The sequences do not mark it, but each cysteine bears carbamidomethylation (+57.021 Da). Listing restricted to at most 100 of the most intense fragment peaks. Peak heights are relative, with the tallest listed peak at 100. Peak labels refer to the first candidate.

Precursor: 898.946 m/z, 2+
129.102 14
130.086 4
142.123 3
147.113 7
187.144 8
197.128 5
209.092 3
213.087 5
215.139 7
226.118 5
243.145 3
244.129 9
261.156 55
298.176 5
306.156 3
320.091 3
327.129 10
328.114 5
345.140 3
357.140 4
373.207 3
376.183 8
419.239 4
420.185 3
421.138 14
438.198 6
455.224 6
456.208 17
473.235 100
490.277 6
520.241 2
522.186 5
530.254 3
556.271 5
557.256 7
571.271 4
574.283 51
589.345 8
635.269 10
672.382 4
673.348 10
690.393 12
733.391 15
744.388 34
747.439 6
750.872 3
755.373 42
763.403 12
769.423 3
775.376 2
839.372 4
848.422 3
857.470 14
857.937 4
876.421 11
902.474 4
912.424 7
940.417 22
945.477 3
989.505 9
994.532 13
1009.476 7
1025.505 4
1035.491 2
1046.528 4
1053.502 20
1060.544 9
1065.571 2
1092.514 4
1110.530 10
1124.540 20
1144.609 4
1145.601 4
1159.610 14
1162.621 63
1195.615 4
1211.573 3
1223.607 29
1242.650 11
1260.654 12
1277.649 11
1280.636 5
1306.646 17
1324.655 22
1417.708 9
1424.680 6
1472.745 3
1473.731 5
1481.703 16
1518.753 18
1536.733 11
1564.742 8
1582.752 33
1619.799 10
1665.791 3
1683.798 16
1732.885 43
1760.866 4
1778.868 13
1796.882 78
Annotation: {"y1-H2O": 129.102, "y1-NH3": 130.086, "y1": 147.113, "a2": 187.144, "b2-H2O": 197.128, "internal DP": 213.087, "b2": 215.139, "y2-H2O": 243.145, "y2-NH3": 244.129, "y2": 261.156, "b3-H2O": 298.176, "internal PAH": 306.156, "internal GM[Oxidation]D": 320.091, "internal PDN": 327.129, "b4": 373.207, "y3": 376.183, "internal PAHI": 419.239, "internal TGM[Oxidation]D": 421.138, "y4-H2O": 455.224, "y4-NH3": 456.208, "y4": 473.235, "internal PAHIA": 490.277, "b5": 520.241, "y5-H2O": 556.271, "y5-NH3": 557.256, "b6-CH4SO": 571.271, "y5": 574.283, "internal PAHIAV": 589.345, "b6": 635.269, "y6": 673.348, "y7": 744.388, "y8": 857.470, "b9-CH4SO": 876.421, "a9": 912.424, "b9": 940.417, "b10-CH4SO": 989.505, "y9": 994.532, "a10": 1025.505, "b10-H2O": 1035.491, "b10": 1053.502, "b11-CH4SO": 1060.544, "y10": 1065.571, "b11": 1124.540, "y11-H2O": 1144.609, "y11-NH3": 1145.601, "b12-CH4SO": 1159.610, "y11": 1162.621, "a12": 1195.615, "b12": 1223.607, "b13-CH4SO": 1260.654, "y12": 1277.649, "b13-H2O": 1306.646, "b13": 1324.655, "y14-CH4SO": 1417.708, "y13": 1424.680, "b15-CH4SO": 1472.745, "y14": 1481.703, "y15-CH4SO": 1518.753, "b15": 1536.733, "y15-H2O": 1564.742, "y15": 1582.752, "y16-CH4SO": 1619.799, "y16-H2O": 1665.791, "y16": 1683.798, "parent": 1796.882}
Interpretation: ITTGM[Oxidation]DPAHIAVTPDNK
Reliability: very strong
PTMs: oxidation on M5; Theoretical neutral mass: 1795.8774 Da; Explained intensity: 78%; Protein match: YNCE-like beta-propeller domain-containing protein (NCAV_0415, A0A2K5APS5); Organism: Candidatus Nitrosocaldus; Observed mass: 1795.877 Da

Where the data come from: The sample under study is from Candidatus Nitrosocaldus cavascurensis. Sample details: material: cell membrane fraction; medium: freshwater medium with 1 mM ammonium chloride and 1 mM pyruvate; setting: bioreactor batch culture at 68 °C, pH 7.0; extract: n-dodecyl-beta-D-maltoside solubilized membrane proteins, blue-native PAGE gel bands. The digestion used trypsin. Instrument of acquisition: Q Exactive HF. Note that fragments of known charge are reported as if singly charged.